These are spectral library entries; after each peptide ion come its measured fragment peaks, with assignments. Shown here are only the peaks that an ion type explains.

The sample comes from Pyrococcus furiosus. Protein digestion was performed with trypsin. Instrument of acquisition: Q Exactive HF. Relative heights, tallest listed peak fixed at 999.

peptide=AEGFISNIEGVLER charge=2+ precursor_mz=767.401
1129.6123(402) "y10+"
1016.5341(999) "y9+"
929.5068(133) "y8+"
815.4597(232) "y7+"
702.3776(269) "y6+"
573.3335(360) "y5+"
405.1775(64) "b4+"
377.1800(309) "a4+"
318.1796(82) "internal GFI"
258.1080(475) "b3+"
201.0872(450) "b2+"
175.1187(260) "y1+"
173.0923(191) "a2+"
120.0807(315) "imm(F)"
ID confidence: firm, 99%

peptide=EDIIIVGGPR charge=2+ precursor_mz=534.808
711.4531(642) "y7+"
598.3666(999) "y6+"
485.2829(705) "y5+"
386.2160(468) "y4+"
369.1875(266) "y4-NH3+"
358.1608(330) "b3+"
255.1453(98) "y2-NH3+"
245.0764(784) "b2+"
227.0673(178) "b2-H2O+"
217.0815(95) "a2+"
ID confidence: firm, 99%

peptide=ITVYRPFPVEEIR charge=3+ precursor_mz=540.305
986.5330(360) "y8+"
753.4078(999) "y12++"
702.8845(779) "y11++"
653.8489(147) "y10++ isotope"
653.3518(123) "y10++"
645.3637(91) "y5+"
546.2885(134) "y4+"
520.2849(80) "internal TVYR"
288.2037(692) "y2+"
215.1387(120) "b2+"
201.1242(82) "internal TV"
197.1290(156) "b2-H2O+"
187.1447(303) "a2+"
175.1190(454) "y1+"
173.1291(155) "internal TV-CO"
136.0755(428) "imm(Y)"
120.0811(102) "imm(F)"
ID confidence: firm, 99%

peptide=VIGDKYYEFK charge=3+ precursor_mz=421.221
877.4487(35) "y6+"
749.3500(222) "y5+"
586.2875(167) "y4+"
525.7526(83) "y8++ isotope"
525.2497(78) "y8++"
464.2137(70) "internal GDKY"
456.1769(76) "internal YYE"
439.2268(54) "y6++"
430.7148(23) "y6-NH3++"
423.2213(71) "y3+"
405.2144(94) "y3-H2O+"
301.1515(24) "internal GDK"
294.1814(412) "y2+"
276.1706(37) "y2-H2O+"
213.1596(57) "b2+"
185.1650(617) "a2+"
147.1134(359) "y1+"
136.0757(128) "imm(Y)"
130.0884(290) "y1-NH3+"
129.1026(999) "y1-H2O+"
120.0811(216) "imm(F)"
ID confidence: firm, 99%

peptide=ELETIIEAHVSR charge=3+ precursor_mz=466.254
811.4421(428) "y7+"
698.3555(729) "y6+"
569.3157(416) "y5+"
498.2811(142) "y4+"
406.2239(110) "y7++"
361.2187(174) "y3+"
349.6826(159) "y6++"
262.1518(156) "y2+"
243.1348(242) "b2+"
225.1240(129) "b2-H2O+"
215.1396(999) "a2+"
175.1190(572) "y1+"
110.0719(120) "imm(H)"
ID confidence: firm, 99%